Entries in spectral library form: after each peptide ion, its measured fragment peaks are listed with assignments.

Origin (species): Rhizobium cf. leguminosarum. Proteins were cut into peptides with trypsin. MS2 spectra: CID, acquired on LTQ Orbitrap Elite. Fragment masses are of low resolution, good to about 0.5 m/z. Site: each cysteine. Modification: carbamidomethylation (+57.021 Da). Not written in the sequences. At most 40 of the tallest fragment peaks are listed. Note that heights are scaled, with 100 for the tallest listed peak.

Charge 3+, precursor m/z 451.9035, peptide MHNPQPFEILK
225.9 7
227.0 2
240.4 4
248.9 40
249.3 10
268.9 10 b2
290.4 25
295.9 11 b5-18^2 or b5-17^2
296.3 5
304.4 100 b5^2
353.1 3 b6^2
373.6 31 y6^2
374.0 16
378.1 6
378.5 5
383.0 13 b3
384.0 2 b3 M+1
404.4 3
433.9 3
440.3 8
440.9 5
477.7 4
486.3 6 y8^2
497.0 16
498.0 5
502.2 4 y4
503.1 2
591.0 2
603.2 3
608.0 13 b5
608.7 3
609.2 4
649.2 6 y5
655.3 3
656.2 5
658.2 3
703.1 2
746.3 96 y6
747.3 38 y6 M+1
748.3 9
Confidence in the match: firm

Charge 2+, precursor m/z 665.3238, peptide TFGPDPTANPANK
220.9 11 a2
248.9 6 b2
269.9 12
306.0 5 b3
406.6 7 y8^2
429.1 28 y4
500.0 5 b5-18
512.7 29 y10^2
518.0 26 b5
519.0 7 b5 M+1
532.2 5 y11-18^2
541.2 100 y11^2
541.6 51
543.1 10 y5
549.2 15
550.2 9
564.7 5
614.7 12 y12^2
615.2 10 b6
625.8 7
634.2 8
634.6 8
647.3 8
648.1 7
655.7 8
656.2 17 p-18^2
656.7 4
696.3 4
795.3 5 y8-17
812.3 55 y8
813.3 27 y8 M+1
883.3 5 b9-18
884.3 8 b9-17
885.3 4 b9-17 M+1
901.3 12 b9
927.4 7 y9
1024.4 11 y10
1025.4 5 y10 M+1
1081.4 25 y11
1082.4 10 y11 M+1
Confidence in the match: firm